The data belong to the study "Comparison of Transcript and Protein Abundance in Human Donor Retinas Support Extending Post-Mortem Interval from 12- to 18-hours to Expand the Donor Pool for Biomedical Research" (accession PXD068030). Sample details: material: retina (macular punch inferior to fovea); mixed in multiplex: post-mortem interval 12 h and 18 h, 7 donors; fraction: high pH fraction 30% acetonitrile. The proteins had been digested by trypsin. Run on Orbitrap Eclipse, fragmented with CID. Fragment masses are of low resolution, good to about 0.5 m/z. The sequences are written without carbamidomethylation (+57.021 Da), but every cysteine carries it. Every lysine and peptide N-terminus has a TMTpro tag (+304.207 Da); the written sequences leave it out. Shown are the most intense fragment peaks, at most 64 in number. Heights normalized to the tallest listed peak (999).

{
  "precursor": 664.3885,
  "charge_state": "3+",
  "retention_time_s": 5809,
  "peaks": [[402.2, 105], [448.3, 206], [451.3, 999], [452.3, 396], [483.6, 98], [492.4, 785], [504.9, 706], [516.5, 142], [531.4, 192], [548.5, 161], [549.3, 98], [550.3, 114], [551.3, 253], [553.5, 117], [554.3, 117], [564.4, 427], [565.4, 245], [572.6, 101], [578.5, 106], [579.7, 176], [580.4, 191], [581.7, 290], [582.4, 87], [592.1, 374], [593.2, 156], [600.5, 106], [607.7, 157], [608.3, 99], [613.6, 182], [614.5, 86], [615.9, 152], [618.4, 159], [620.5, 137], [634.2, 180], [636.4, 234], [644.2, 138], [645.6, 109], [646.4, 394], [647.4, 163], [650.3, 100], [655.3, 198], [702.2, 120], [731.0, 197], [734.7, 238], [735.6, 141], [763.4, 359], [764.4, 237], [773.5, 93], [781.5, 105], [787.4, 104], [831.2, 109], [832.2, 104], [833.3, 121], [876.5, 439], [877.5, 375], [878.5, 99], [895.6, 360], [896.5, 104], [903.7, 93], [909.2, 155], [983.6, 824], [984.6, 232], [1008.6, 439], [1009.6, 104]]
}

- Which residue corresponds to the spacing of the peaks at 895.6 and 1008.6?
  Taking the difference yields 113.0, in agreement with leucine or isoleucine (L/I), residue mass 113.1.

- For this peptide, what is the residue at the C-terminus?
  Arginine [R].

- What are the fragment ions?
  y3: 402.2
y4: 531.4
y6: 773.5
y8: 983.6
y8^2: 492.4
y13^2: 787.4
b3: 618.4
b4: 781.5
b5: 895.6
b6: 1008.6
b7^2: 553.5
b13^2: 909.2
y12^2 or b10^2: 731.0
b5 iso1: 896.5
y8 iso1: 984.6
b6 iso1: 1009.6

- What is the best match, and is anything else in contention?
  LLSYNLPLELENLR (confidence 99%)

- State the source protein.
  Choline kinase alpha (CHKA, P35790), residues 277 to 290.

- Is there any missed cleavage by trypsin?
  Count: 0.

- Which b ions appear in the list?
  b3, b4, b5, b6, b7 and b13.

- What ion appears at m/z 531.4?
  It is y4 at m/z 531.4: the last 4 residues (ENLR), charge 1+.